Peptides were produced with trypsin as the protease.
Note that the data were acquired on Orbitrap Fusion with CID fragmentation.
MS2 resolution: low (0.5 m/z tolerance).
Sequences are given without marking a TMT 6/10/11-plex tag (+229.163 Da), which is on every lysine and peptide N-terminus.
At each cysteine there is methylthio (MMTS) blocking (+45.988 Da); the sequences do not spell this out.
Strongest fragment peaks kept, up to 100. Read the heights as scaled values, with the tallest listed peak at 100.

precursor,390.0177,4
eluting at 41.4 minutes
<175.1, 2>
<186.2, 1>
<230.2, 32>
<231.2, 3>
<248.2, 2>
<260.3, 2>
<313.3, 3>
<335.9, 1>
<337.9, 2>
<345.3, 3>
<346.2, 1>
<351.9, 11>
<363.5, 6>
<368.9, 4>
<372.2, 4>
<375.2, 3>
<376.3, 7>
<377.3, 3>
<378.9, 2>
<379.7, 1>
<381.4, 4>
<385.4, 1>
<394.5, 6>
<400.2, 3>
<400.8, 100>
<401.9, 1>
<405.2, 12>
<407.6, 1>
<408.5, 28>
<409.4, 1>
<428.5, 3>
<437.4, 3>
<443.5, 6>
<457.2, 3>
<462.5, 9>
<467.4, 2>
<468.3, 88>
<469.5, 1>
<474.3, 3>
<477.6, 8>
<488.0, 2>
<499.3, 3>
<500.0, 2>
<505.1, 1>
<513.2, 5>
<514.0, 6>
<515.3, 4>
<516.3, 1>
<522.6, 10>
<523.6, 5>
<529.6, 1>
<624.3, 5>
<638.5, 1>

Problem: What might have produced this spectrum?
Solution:
  DKIPIRK 0.95

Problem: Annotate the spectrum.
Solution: 376.3: y1 +K; 428.5: y5²⁺; 405.2: y6³⁺ +K; 345.3: b1 +D; 351.9: b2²⁺ +K; 408.5: b3²⁺ +I

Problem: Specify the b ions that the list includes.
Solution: b1, b2 and b3.